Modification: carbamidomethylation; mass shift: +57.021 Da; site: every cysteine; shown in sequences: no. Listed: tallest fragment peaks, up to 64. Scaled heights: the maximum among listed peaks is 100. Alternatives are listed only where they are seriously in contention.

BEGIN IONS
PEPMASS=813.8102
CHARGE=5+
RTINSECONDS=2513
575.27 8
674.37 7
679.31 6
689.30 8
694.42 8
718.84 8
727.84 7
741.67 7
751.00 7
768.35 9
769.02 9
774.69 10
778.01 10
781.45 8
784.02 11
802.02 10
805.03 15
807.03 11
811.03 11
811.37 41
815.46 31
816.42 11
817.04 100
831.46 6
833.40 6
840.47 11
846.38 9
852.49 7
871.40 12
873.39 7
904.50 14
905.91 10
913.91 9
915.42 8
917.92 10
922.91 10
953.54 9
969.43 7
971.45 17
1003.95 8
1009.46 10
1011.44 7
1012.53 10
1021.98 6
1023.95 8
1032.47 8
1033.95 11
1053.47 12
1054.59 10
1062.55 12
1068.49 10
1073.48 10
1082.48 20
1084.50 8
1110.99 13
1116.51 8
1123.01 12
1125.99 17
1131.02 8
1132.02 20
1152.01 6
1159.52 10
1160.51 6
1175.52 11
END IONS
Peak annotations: 694.42 is y6; 718.84 is b15-18^2+; 727.84 is b15^2+; 781.45 is y7; 831.46 is y16-17^2+; 852.49 is y8; 871.40 is b18^2+; 905.91 is b19-18^2+; 953.54 is y9; 971.45 is b20^2+; 1021.98 is b21^2+; 1054.59 is y10; 1062.55 is y20^2+
Rank 1: HTGADNVDKVTSASATGESLTSEQQNGLLVTTASPHSLLK (prob. 60%); or something unlisted (prob. 40%)

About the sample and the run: Sampled organism(s): Arabidopsis thaliana. The sample: extract: IgG bead affinity purification, in-gel tryptic digest. Proteins were subjected to digestion with trypsin. The mass spectrometer used for acquisition was maXis.